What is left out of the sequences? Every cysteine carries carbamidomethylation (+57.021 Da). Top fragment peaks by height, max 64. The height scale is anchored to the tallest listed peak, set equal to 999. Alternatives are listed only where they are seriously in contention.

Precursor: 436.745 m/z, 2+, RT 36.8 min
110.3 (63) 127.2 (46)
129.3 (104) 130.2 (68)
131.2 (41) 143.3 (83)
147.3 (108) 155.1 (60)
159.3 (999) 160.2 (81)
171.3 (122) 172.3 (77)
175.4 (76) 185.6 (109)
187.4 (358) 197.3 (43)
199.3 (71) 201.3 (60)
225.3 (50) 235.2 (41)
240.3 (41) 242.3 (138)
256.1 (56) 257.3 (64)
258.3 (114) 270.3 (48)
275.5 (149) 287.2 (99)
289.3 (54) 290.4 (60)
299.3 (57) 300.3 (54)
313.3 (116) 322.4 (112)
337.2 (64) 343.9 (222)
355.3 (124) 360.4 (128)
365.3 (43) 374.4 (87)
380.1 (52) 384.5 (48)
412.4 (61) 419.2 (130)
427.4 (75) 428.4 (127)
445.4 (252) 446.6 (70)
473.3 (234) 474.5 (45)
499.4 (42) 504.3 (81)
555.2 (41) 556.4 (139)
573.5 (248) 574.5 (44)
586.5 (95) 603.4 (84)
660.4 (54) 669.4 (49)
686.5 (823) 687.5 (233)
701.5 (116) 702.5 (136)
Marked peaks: y5 (445.4); y6 (573.5); b6 (556.4); y1 (147.3); y1-H2O (129.3); y4 (374.4); y5-H2O (427.4); y5 iso1 (446.6); y3-H2O (299.3); y6 iso1 (574.5); b5 (499.4)
Candidate sequences:
* SPDKAGLGK - highly likely
* DALGAGVAAK - less likely
Different peptides fit this precursor.
PTMs: none; Molecular formula: C37H65N11O13; Calculated monoisotopic mass: 871.4763 Da; Taxon: Homo sapiens; Neutral mass: 871.475 Da; Order not shown by the fragments: S1-D3, L7-G8

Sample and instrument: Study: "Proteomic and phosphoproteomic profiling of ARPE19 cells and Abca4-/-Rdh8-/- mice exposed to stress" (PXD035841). Species in the dataset: Homo sapiens and Mus musculus. Recorded for this sample: genotype: Abca4-/-Rdh8-/- double knockout; material: retina. The protease used was trypsin. Precursors were fragmented using HCD; instrument: Orbitrap Fusion Lumos. Fragment tolerance: 0.5 m/z.